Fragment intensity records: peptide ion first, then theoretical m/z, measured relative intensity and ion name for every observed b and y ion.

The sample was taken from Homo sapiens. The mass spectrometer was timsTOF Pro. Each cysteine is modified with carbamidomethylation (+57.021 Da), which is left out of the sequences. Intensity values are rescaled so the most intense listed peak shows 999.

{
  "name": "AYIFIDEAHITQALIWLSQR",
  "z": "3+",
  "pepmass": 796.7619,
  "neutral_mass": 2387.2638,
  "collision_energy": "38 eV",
  "MZ": [348.192, 390.210, 495.260, 503.294, 689.373, 701.854, 723.371, 733.417, 737.372, 802.457, 890.971, 915.541, 947.513, 986.578, 1021.047, 1215.684, 1274.642, 1328.769],
  "RelativeIntensity": [340, 612, 377, 999, 559, 555, 559, 638, 476, 419, 439, 288, 570, 125, 607, 47, 309, 183],
  "ion": ["b3", "y3", "b4", "y4", "y5", "b12^2", "b6", "y12^2", "b13^2", "y6", "y15^2", "y7", "y16^2", "y8", "y17^2", "y10", "b11", "y11"]
}

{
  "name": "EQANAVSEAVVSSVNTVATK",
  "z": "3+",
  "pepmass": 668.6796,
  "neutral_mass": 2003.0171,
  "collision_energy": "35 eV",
  "MZ": [453.748, 514.226, 519.314, 613.294, 633.357, 700.326, 732.425, 819.457, 900.406, 906.489, 999.474, 1005.557, 1104.626, 1175.663, 1391.738],
  "RelativeIntensity": [398, 268, 393, 213, 999, 731, 749, 620, 375, 356, 301, 204, 314, 384, 268],
  "ion": ["y9^2", "b5", "y5", "b6", "y6", "b7", "y7", "y8", "b9", "y9", "b10", "y10", "y11", "y12", "y14"]
}

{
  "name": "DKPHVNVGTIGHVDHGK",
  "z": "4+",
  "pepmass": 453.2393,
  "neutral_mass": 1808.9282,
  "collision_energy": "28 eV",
  "MZ": [204.134, 239.624, 244.129, 278.148, 341.182, 341.193, 346.180, 346.677, 375.188, 395.714, 424.225, 431.730, 456.220, 474.749, 478.241, 482.254, 510.765, 531.291, 555.289, 559.801, 560.299, 577.309, 617.320, 666.855, 677.865, 691.352, 692.347, 735.378, 735.384, 749.369, 790.421, 847.442, 862.453, 948.490, 963.501, 1020.522, 1118.595, 1119.591, 1233.633],
  "RelativeIntensity": [317, 81, 174, 103, 273, 158, 130, 202, 252, 97, 98, 264, 569, 145, 738, 90, 231, 106, 566, 99, 137, 127, 222, 105, 93, 173, 683, 140, 142, 999, 62, 87, 202, 41, 219, 198, 57, 67, 99],
  "ion": ["y2", "b4^2", "b2", "y5^2", "b3", "y3", "b6^2", "y6^2", "y7^2", "b7^2", "b8^2", "y8^2", "y4", "b9^2", "b4", "y9^2", "y10^2", "b10^2", "y5", "b11^2", "y11^2", "b5", "y12^2", "y13^2", "b13^2", "b6", "y6", "b14^2", "y14^2", "y7", "b7", "b8", "y8", "b9", "y9", "y10", "b11", "y11", "y12"]
}

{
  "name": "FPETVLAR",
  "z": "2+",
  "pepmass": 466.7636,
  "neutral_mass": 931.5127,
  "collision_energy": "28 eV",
  "MZ": [359.240, 458.309, 559.356, 687.371, 688.399, 785.452],
  "RelativeIntensity": [535, 554, 928, 999, 722, 354],
  "ion": ["y3", "y4", "y5", "b6", "y6", "y7"]
}

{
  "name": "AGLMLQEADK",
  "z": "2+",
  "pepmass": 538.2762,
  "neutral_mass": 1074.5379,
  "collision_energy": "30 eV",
  "MZ": [242.150, 333.177, 373.190, 462.219, 590.278, 703.362, 743.376, 834.403, 947.487, 1004.508],
  "RelativeIntensity": [201, 186, 186, 260, 886, 999, 123, 882, 137, 144],
  "ion": ["b3", "y3", "b4", "y4", "y5", "y6", "b7", "y7", "y8", "y9"]
}

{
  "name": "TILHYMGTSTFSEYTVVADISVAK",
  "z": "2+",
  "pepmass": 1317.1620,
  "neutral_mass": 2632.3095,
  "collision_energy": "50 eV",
  "MZ": [404.250, 465.282, 517.334, 628.345, 703.398, 759.386, 802.467, 816.407, 901.535],
  "RelativeIntensity": [230, 575, 599, 733, 406, 999, 993, 339, 527],
  "ion": ["y4", "b4", "y5", "b5", "y7", "b6", "y8", "b7", "y9"]
}

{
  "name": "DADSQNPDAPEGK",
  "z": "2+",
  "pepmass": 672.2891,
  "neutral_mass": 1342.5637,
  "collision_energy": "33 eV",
  "MZ": [302.098, 333.177, 389.130, 430.230, 501.267, 517.189, 616.294, 631.232, 713.346, 728.285, 827.389, 843.312, 914.349, 955.448, 1011.401, 1042.480, 1157.507],
  "RelativeIntensity": [170, 132, 155, 299, 108, 298, 15, 145, 999, 170, 437, 106, 111, 164, 95, 111, 74],
  "ion": ["b3", "y3", "b4", "y4", "y5", "b5", "y6", "b6", "y7", "b7", "y8", "b8", "b9", "y9", "b10", "y10", "y11"]
}

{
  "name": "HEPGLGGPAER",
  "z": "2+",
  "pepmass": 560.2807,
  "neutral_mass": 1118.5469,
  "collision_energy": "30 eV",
  "MZ": [529.273, 586.294, 648.310, 699.378, 756.400, 853.453, 982.495],
  "RelativeIntensity": [999, 966, 611, 859, 595, 949, 421],
  "ion": ["y5", "y6", "b7", "y7", "y8", "y9", "y10"]
}

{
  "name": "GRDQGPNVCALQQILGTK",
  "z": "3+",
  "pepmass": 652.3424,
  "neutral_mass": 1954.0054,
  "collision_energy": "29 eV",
  "MZ": [305.182, 412.704, 418.266, 450.779, 457.215, 486.298, 514.237, 528.238, 531.350, 566.313, 584.780, 611.290, 648.809, 659.409, 712.839, 721.395, 725.333, 787.467, 824.401, 825.923, 900.551, 971.588, 1055.469, 1131.619, 1168.553, 1230.688],
  "RelativeIntensity": [681, 843, 422, 474, 908, 895, 525, 422, 603, 824, 979, 460, 765, 986, 428, 804, 746, 791, 668, 668, 661, 999, 863, 564, 175, 467],
  "ion": ["y3", "b8^2", "y4", "y8^2", "b4", "y9^2", "b5", "b10^2", "y5", "y10^2", "b11^2", "b6", "b12^2", "y6", "b13^2", "y13^2", "b7", "y7", "b8", "b15^2", "y8", "y9", "b10", "y10", "b11", "y11"]
}

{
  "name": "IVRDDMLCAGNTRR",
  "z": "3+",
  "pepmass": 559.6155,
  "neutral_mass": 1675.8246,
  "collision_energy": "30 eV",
  "MZ": [484.288, 502.239, 539.766, 597.279, 599.315, 603.332, 654.793, 674.369, 730.355, 843.439, 1346.619],
  "RelativeIntensity": [480, 279, 552, 476, 557, 245, 500, 168, 999, 274, 317],
  "ion": ["b4", "b8^2", "y9^2", "y10^2", "b5", "y5", "y11^2", "y6", "b6", "b7", "b12"]
}

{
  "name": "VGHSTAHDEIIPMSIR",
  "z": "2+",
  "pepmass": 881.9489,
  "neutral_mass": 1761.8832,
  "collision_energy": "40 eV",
  "MZ": [294.156, 381.188, 553.273, 603.328, 829.496, 934.401, 958.539, 1047.485, 1073.566, 1160.569, 1210.625, 1281.662],
  "RelativeIntensity": [765, 992, 283, 794, 999, 751, 347, 872, 694, 510, 446, 489],
  "ion": ["b3", "b4", "b6", "y5", "y7", "b9", "y8", "b10", "y9", "b11", "y10", "y11"]
}

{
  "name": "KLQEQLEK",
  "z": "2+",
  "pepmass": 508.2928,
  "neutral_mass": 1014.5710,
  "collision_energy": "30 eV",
  "MZ": [276.155, 370.245, 389.239, 499.287, 517.298, 627.346, 646.341, 740.430, 774.399, 869.473, 887.483],
  "RelativeIntensity": [317, 654, 761, 36, 738, 690, 817, 234, 999, 385, 357],
  "ion": ["y2", "b3", "y3", "b4", "y4", "b5", "y5", "b6", "y6", "b7", "y7"]
}